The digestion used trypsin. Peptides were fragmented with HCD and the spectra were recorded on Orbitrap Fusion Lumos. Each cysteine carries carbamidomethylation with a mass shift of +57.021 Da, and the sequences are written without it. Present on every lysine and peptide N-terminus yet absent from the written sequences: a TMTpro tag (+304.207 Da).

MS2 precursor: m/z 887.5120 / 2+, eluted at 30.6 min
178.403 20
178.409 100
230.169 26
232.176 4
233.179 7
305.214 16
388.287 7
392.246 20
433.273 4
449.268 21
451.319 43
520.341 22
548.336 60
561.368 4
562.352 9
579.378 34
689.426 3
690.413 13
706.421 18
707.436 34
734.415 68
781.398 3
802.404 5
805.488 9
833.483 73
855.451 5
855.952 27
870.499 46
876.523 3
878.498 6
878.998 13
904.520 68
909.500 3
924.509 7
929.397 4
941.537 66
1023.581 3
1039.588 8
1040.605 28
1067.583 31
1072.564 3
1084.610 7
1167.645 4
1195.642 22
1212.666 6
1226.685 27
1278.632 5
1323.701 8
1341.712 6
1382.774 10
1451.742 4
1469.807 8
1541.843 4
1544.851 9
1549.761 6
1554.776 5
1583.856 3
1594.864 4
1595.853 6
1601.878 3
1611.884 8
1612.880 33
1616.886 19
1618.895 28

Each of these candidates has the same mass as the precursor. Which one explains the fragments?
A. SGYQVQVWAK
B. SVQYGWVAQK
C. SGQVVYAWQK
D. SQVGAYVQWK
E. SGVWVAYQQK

Answer: E

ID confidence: 99%
Explained peaks:
| m/z | ion |
|---|---|
| 305.214 | tag ion |
| 392.246 | b1 |
| 449.268 | b2 |
| 451.319 | y1 |
| 520.341 | a3 |
| 548.336 | b3 |
| 561.368 | y2-H2O |
| 562.352 | y2-NH3 |
| 579.378 | y2 |
| 689.426 | y3-H2O |
| 690.413 | y3-NH3 |
| 706.421 | a4 |
| 707.436 | y3 |
| 734.415 | b4 |
| 805.488 | a5 |
| 833.483 | b5 |
| 870.499 | y4 |
| 876.523 | a6 |
| 878.498 | precursor-H2O++ |
| 878.998 | precursor-NH3++ |
| 904.520 | b6 |
| 924.509 | y5-NH3 |
| 941.537 | y5 |
| 1023.581 | y6-NH3 |
| 1039.588 | a7 |
| 1040.605 | y6 |
| 1067.583 | b7 |
| 1167.645 | a8 |
| 1195.642 | b8 |
| 1226.685 | y7 |
| 1323.701 | b9 |
| 1382.774 | y9 |